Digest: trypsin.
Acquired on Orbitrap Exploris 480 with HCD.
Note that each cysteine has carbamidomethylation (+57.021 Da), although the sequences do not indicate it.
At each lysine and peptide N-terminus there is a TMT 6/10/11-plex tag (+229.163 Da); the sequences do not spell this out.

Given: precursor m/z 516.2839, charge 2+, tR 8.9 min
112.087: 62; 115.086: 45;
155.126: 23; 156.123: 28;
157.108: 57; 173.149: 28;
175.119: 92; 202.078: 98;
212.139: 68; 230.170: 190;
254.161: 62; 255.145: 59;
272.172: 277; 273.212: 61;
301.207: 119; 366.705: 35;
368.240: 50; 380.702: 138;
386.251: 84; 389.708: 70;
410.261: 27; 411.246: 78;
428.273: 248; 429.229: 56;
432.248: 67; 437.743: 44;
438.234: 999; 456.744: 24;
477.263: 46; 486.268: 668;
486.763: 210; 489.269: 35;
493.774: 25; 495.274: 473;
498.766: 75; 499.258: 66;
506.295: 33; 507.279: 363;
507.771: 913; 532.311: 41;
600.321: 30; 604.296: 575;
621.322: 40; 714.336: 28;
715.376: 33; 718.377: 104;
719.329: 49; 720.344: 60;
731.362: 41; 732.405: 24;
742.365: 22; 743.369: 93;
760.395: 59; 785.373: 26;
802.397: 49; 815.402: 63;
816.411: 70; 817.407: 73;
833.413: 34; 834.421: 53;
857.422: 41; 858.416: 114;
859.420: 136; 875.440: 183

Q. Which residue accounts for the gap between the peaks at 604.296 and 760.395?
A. Observed difference: 156.099. Matching residue: arginine (R). Residue mass: 156.101.

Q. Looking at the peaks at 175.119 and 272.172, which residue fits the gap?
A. The difference is 97.053, which corresponds to proline (P), residue mass 97.053.

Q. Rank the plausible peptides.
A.
1) AMGDRPR (98%)

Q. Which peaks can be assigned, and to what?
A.
p-NH3^2+	507.77
b4	604.30
p-H2O^2+	507.28
y2	272.17
y3	428.27
tag ion	230.17
b5^2+	380.70
b1	301.21
b5-NH3	743.37
y1	175.12
y3-NH3	411.25
b2	432.25
imm. R-NH3	112.09
y2-H2O	254.16
a1	273.21
y2-NH3	255.15
b5	760.40
y1-H2O	157.11
b6^2+	429.23
y6	731.36
b3	489.27
y5	600.32
y6-NH3	714.34
y3-H2O	410.26
a5	732.41

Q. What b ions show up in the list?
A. b1, b2, b3, b4, b5 and b6.

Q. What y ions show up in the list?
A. y1, y2, y3, y5 and y6.

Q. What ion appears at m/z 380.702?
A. mz=380.702; ion=b5^2+; description=the first 5 residues (AMGDR), charge 2+